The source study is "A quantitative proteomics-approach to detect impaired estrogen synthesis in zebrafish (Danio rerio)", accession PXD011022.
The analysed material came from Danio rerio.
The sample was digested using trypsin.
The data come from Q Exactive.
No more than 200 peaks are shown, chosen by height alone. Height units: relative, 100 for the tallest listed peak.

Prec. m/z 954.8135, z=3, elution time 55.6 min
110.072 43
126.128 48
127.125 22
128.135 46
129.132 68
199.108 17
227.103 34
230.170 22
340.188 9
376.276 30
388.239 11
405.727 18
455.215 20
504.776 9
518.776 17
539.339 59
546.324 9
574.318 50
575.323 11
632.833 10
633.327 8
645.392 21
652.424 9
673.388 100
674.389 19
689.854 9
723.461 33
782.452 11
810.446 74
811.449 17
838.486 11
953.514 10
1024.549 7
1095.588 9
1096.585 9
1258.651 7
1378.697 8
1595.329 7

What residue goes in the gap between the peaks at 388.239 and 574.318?
The residue matching the gap of 186.079 is tryptophan (W), residue mass 186.079.

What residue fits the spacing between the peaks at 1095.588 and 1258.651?
The distance between the peaks is 163.063, which fits the residue mass of tyrosine (Y), 163.063.

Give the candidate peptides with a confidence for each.
* [+229.1629]-GTWVHPEIDNPEYAADDAIYK[+229.1629] [near certain]

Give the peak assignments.
mz,ion
376.276,y1
539.339,y2
652.424,y3
723.461,y4
838.486,y5
1024.549,y7
1095.588,y8
1258.651,y9
388.239,b2
574.318,b3
673.388,b4
810.446,b5
405.727,b5^2
518.776,b7^2
632.833,b9^2
1378.697,b10
689.854,b10^2
546.324,a3
645.392,a4
782.452,a5
199.108,internal-PE-28
227.103,internal-PE
340.188,internal-PEI
455.215,internal-PEID
110.072,H immonium
230.170,tag ion
126.128,reporter ion
127.125,reporter ion
128.135,reporter ion
129.132,reporter ion
575.323,b3 iso1
674.389,b4 iso1
811.449,b5 iso1
1096.585,y8 iso1

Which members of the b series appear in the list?
b2, b3, b4, b5, b7, b9 and b10.